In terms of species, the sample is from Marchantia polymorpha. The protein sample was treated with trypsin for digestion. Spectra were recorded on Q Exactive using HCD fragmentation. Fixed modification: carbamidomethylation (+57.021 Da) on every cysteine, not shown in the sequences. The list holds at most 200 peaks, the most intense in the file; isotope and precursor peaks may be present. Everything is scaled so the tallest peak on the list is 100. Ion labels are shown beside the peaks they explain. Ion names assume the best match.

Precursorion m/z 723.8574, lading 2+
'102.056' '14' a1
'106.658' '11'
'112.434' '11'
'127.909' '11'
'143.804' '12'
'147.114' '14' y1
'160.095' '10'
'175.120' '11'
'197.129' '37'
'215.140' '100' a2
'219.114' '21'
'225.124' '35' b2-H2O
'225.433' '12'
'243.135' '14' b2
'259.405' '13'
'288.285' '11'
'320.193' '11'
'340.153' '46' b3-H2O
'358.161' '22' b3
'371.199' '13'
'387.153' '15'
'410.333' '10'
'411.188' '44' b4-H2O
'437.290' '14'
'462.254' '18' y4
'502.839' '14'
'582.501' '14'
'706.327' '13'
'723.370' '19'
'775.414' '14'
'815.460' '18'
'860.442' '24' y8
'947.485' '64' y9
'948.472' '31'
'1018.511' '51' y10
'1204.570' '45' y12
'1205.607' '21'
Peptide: EIDAASNNGIESVK
ID confidence: 0.99
Not ruled out: none
PTMs: none
Elemental formula: C59H99N17O25
Theoretical neutral mass: 1445.6998 Da
Precursor error: +0.3 ppm
Explained intensity: 57%
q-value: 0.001
Stretches of unproven order: E1-I2, N7-I10, E11-V13